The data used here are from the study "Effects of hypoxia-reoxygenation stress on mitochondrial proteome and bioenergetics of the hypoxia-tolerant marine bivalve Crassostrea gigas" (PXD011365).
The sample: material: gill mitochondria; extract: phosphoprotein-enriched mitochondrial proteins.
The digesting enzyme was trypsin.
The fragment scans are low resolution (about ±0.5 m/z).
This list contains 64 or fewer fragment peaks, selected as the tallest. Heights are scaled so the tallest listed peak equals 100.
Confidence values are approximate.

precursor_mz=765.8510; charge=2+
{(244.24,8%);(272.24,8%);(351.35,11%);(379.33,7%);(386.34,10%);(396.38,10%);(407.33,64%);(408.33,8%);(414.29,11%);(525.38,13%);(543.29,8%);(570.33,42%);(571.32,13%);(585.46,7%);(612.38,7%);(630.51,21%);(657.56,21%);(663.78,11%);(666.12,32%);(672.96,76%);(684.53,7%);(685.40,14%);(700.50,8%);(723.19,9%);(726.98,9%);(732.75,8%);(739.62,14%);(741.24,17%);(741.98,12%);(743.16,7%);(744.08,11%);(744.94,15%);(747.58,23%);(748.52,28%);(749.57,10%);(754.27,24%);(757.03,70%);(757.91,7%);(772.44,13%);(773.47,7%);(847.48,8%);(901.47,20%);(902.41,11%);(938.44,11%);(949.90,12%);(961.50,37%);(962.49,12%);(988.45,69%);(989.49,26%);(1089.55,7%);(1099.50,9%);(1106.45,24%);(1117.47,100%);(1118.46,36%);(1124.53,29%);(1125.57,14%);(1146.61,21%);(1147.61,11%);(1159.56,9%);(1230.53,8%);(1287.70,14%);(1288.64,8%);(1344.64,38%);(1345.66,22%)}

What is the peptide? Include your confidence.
{"SVGGIESESDYPYK": "confident"}

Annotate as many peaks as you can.
244.24: b3, 386.34: a5, 407.33: y3, 408.33: y3 isotope, 414.29: b5, 525.38: b6-H2O, 543.29: b6, 570.33: y4, 571.32: y4 isotope, 612.38: b7-H2O, 630.51: b7, 672.96: y12^2+, 685.40: y5, 757.03: precursor-H2O^2+, 772.44: y6, 773.47: y6 isotope, 901.47: y7, 902.41: y7 isotope, 961.50: b10, 962.49: b10 isotope, 988.45: y8, 989.49: y8 isotope, 1099.50: y9-H2O, 1106.45: b11-H2O, 1117.47: y9, 1118.46: y9 isotope, 1124.53: b11, 1125.57: b11 isotope, 1230.53: y10, 1287.70: y11, 1288.64: y11 isotope, 1344.64: y12, 1345.66: y12 isotope

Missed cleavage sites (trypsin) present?
Zero missed sites.

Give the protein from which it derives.
Cathepsin L (CGI_10010588, K1RPX1), residues 244 to 257 (shared; other genes: 1).

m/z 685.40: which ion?
m/z 685.40 is identified as y5, representing the last 5 residues (DYPYK), charge 1+.